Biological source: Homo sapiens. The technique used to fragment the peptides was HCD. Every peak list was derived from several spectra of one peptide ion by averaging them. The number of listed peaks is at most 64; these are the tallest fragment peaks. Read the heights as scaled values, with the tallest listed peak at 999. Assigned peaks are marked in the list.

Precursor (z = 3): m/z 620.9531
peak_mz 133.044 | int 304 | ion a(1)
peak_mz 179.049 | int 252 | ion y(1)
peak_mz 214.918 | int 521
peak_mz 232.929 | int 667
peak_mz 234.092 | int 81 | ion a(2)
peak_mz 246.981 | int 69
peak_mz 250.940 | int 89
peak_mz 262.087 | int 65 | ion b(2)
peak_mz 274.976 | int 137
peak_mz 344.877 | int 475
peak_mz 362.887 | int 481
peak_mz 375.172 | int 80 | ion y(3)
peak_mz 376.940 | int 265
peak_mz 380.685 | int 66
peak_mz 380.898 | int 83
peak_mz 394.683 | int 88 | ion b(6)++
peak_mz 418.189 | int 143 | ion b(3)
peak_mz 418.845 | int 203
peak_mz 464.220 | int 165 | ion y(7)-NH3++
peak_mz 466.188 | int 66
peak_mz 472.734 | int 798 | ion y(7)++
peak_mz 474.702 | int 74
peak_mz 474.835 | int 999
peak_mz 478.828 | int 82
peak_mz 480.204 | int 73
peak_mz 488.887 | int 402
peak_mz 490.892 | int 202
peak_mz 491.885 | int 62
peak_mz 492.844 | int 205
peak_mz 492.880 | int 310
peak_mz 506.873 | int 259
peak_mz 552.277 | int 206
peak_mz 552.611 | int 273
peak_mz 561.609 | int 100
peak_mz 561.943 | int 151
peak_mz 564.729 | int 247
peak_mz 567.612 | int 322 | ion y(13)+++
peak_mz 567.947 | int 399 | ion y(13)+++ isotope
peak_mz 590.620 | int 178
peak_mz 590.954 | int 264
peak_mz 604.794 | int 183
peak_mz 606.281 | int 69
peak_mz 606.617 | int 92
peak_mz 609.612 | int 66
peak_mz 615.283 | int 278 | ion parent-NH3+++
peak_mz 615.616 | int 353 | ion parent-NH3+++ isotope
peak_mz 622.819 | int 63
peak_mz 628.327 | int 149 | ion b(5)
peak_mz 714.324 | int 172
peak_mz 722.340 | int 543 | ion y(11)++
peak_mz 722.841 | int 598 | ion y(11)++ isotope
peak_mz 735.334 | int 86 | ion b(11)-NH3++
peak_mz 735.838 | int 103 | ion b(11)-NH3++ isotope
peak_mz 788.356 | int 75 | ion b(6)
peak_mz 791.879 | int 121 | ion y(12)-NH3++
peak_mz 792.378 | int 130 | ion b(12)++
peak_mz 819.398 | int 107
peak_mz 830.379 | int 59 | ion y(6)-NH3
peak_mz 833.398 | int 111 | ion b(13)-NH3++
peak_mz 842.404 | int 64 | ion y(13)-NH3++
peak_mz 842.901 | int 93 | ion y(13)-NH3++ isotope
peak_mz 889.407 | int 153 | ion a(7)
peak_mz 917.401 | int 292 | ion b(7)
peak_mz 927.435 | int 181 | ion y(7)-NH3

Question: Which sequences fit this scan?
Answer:
#1 C(+57.02)TRPIC(+57.02)EPC(+57.02)RRPVC(+57.02): 99%